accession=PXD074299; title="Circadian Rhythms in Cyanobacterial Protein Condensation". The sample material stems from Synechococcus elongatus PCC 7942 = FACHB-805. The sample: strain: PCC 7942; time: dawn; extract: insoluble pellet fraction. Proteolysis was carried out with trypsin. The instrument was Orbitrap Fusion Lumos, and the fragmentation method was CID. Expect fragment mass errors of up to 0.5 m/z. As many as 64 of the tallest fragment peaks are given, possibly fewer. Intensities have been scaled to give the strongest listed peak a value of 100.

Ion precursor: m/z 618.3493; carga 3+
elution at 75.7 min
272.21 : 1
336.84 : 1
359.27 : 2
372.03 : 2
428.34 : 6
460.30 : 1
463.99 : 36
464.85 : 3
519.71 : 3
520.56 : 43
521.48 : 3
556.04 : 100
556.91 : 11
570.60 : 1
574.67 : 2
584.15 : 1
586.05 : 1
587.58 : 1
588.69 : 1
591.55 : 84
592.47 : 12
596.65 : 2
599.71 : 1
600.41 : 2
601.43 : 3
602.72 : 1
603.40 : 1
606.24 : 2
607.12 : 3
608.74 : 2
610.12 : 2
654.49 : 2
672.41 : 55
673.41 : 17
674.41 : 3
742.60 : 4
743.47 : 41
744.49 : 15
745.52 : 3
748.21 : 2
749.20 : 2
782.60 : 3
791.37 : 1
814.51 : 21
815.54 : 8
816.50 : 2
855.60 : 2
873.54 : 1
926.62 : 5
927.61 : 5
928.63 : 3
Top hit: (+229.16)-AAAELGLAIAAPDTSPR
Confidence: almost certain
PTMs: a TMT 6/10/11-plex tag on the N-terminus
Calculated mass: 1852.0257 Da
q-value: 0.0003
Precursor neutral mass: 1852.026 Da
Explained peaks:
556.04,b10^2+
591.55,b11^2+
672.41,y6
520.56,b9^2+
743.47,y7
463.99,b8^2+
814.51,y8
673.41,y6 13C
744.49,y7 13C
815.54,y8 13C
927.61,y9
926.62,b8
742.60,b6
928.63,y9 13C
782.60,b15-18^2+
748.21,b14^2+
359.27,y3